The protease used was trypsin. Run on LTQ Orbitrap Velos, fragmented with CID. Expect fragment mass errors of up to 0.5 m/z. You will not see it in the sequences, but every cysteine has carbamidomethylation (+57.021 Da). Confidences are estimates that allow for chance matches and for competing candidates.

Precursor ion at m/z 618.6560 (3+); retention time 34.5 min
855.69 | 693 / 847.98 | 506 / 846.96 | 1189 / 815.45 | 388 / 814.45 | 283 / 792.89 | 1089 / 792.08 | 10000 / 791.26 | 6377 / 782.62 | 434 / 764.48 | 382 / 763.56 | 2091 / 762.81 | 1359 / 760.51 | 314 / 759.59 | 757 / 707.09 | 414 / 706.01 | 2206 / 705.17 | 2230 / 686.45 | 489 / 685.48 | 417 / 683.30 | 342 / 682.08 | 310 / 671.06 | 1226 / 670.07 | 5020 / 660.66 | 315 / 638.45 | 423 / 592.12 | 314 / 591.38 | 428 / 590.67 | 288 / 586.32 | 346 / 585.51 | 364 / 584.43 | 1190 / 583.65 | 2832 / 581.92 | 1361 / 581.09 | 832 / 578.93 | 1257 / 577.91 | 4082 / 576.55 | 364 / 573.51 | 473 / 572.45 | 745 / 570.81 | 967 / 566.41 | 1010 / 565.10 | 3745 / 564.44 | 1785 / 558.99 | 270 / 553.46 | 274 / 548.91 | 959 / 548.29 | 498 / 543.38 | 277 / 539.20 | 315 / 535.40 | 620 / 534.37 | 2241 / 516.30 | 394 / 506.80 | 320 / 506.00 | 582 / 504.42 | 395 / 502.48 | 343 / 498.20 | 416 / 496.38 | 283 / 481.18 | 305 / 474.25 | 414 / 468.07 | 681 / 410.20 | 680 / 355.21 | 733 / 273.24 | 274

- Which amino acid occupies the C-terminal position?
  The residue is lysine (K).

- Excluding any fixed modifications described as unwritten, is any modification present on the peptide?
  Yes, as follows: oxidation on M17, a SILAC label on K18 and a SILAC label on K19.

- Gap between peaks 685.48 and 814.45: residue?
  That is a gap of 128.97, so it matches glutamate (E) (residue mass 129.04).

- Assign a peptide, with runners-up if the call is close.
  #1 SGQGDALASGPVETGPM[+15.9949]K[+4.0251]K[+4.0251]	very strong

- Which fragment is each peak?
  273.24	b3
498.20	b6-H2O
516.30	b6
534.37	y10++
566.41	y5-H2O
570.81	y17+++
577.91	y11++
670.07	y13++
685.48	y6
762.81	y15++
791.26	y16++
814.45	y7

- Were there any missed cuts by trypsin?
  Zero missed sites.

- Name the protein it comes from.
  Serine/threonine-protein kinase mTOR (MTOR, P42345), residues 1239 to 1257.

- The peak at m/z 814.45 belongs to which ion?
  Identity of m/z 814.45: y7 - the last 7 residues (ETGPMKK), charge 1+.

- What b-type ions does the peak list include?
  b3 and b6.